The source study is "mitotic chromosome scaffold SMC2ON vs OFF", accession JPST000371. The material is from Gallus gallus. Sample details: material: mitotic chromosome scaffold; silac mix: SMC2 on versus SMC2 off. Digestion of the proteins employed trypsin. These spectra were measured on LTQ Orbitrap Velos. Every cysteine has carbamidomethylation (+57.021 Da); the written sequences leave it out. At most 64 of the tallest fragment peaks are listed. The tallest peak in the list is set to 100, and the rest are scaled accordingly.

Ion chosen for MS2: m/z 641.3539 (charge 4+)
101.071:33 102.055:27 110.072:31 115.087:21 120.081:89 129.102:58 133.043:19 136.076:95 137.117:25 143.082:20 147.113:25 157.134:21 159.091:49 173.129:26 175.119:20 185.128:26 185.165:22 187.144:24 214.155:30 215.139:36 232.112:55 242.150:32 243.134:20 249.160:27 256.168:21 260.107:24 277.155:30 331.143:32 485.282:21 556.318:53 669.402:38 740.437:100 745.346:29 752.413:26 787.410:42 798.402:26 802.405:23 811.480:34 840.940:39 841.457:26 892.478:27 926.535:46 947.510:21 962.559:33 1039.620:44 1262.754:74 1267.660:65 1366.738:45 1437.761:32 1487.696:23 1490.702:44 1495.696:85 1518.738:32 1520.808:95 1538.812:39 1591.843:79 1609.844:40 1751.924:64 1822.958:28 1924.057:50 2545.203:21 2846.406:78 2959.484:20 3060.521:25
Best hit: K(+8.01)K(+8.01)VEHEISEGNVATAAAAALASAATK(+8.01)
Confidence in the match: fairly high, 90%
Modified residues: a heavy SILAC label on K1, a heavy SILAC label on K2 and a heavy SILAC label on K26; Elemental formula: C90[13C]18H184N26[15N]6O38; Calculated mass: 2561.3875 Da; Bond coverage: 12 of 25; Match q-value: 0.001; Protein match: SWI/SNF related BAF chromatin remodeling complex subunit C1 (SMARCC1, A0A8V1ADU0); Position in protein: 859-884; Taxon: Gallus gallus
Ions assigned:
101.071 33 unassigned
102.055 27 E immonium
110.072 31 H immonium
115.087 21 unassigned
120.081 89 unassigned
129.102 58 unassigned
133.043 19 unassigned
136.076 95 unassigned
137.117 25 b2(2+)
143.082 20 unassigned
147.113 25 unassigned
157.134 21 unassigned
159.091 49 unassigned
173.129 26 unassigned
175.119 20 unassigned
185.128 26 unassigned
185.165 22 unassigned
187.144 24 unassigned
214.155 30 unassigned
215.139 36 unassigned
232.112 55 unassigned
242.150 32 unassigned
243.134 20 unassigned
249.160 27 unassigned
256.168 21 AAL internal
260.107 24 unassigned
277.155 30 unassigned
331.143 32 unassigned
485.282 21 y5
556.318 53 y6
669.402 38 y7
740.437 100 y8
745.346 29 unassigned
752.413 26 unassigned
787.410 42 unassigned
798.402 26 unassigned
802.405 23 unassigned
811.480 34 y9
840.940 39 b16(2+)
841.457 26 unassigned
892.478 27 unassigned
926.535 46 unassigned
947.510 21 b19(2+)
962.559 33 unassigned
1039.620 44 unassigned
1262.754 74 unassigned
1267.660 65 b11
1366.738 45 b12
1437.761 32 b13
1487.696 23 unassigned
1490.702 44 unassigned
1495.696 85 unassigned
1518.738 32 unassigned
1520.808 95 b14-H2O
1538.812 39 b14
1591.843 79 b15-H2O
1609.844 40 b15
1751.924 64 b17
1822.958 28 b18
1924.057 50 unassigned
2545.203 21 unassigned
2846.406 78 unassigned
2959.484 20 unassigned
3060.521 25 unassigned